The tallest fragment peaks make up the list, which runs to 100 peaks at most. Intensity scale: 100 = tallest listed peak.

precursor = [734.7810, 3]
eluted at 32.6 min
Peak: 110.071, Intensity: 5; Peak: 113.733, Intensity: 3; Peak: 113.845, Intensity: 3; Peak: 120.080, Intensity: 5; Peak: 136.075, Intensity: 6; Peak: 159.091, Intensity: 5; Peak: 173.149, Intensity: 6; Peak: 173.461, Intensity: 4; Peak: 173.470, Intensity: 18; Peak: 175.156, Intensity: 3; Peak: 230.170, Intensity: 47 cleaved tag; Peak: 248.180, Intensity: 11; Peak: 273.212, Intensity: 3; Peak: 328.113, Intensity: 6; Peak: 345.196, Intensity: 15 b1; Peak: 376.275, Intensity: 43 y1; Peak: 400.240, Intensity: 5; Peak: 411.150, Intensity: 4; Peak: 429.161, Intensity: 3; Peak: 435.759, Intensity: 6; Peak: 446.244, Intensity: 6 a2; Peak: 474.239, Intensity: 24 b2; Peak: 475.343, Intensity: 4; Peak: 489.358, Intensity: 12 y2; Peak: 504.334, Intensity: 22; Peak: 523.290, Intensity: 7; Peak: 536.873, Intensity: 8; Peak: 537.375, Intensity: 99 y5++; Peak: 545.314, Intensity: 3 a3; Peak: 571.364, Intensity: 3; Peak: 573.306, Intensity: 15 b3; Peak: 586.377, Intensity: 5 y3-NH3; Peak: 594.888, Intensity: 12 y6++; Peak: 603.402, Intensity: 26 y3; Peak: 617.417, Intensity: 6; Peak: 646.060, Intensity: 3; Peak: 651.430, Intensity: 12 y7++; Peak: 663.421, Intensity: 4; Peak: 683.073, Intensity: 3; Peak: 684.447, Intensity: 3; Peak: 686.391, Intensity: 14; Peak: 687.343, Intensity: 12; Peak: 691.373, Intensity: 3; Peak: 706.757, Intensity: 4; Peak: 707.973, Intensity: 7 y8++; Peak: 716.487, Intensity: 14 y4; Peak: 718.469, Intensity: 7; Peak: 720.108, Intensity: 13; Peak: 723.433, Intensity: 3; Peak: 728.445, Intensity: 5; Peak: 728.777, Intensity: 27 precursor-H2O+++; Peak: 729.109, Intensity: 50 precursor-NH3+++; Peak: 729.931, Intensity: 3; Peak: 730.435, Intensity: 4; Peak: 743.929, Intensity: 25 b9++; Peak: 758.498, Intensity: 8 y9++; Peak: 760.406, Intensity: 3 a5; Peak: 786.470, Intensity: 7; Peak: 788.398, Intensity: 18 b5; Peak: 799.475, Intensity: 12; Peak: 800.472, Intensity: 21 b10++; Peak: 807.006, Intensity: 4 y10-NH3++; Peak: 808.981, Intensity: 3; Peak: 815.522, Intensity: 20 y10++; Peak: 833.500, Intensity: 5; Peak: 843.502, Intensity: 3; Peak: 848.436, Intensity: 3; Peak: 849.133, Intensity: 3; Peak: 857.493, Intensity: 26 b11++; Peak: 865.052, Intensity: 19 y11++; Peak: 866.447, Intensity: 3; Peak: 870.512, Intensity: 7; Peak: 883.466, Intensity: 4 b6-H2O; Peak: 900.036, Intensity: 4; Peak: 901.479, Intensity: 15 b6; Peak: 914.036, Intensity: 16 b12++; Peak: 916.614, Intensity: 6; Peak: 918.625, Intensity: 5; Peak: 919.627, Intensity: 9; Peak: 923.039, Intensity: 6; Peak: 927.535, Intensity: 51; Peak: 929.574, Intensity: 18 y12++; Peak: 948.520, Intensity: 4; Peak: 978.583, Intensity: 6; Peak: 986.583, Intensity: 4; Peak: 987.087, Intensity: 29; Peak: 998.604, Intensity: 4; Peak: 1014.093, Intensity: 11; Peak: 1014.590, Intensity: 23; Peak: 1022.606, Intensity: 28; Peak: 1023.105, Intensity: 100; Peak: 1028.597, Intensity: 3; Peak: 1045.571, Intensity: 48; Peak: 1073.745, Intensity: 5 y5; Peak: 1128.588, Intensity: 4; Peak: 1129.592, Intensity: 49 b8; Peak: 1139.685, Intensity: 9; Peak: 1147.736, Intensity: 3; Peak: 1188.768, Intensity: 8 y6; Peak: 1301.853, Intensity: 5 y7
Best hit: [TMT6plex]-DEVNTLLDK[TMT6plex]LNLK[TMT6plex] - 99%
Mods: a TMT 6/10/11-plex tag on the N-terminus, a TMT 6/10/11-plex tag on K9 and a TMT 6/10/11-plex tag on K13; Share of listed intensity explained: 52%; Bond coverage: 12 of 12; Protein: Elongation factor 2 (CTHT_0033570, G0S5T7); Residues: 296-308; Protein's organism: Chaetomium thermophilum; Measured neutral mass: 2201.321 Da; Order taken from the database: none

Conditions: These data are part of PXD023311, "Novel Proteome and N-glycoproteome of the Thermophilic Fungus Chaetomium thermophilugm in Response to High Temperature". The sample comes from Thermochaetoides thermophila. Experimental condition: strain: CGMCC 3.17990; material: mycelium; medium: CCM medium; time: 3 days growth; temperature: 30, 50 and 55 °C mixed in one TMT set; fraction: 13. Cleavage enzyme: trypsin. The instrument in this experiment was Q Exactive Plus; ions were fragmented by HCD.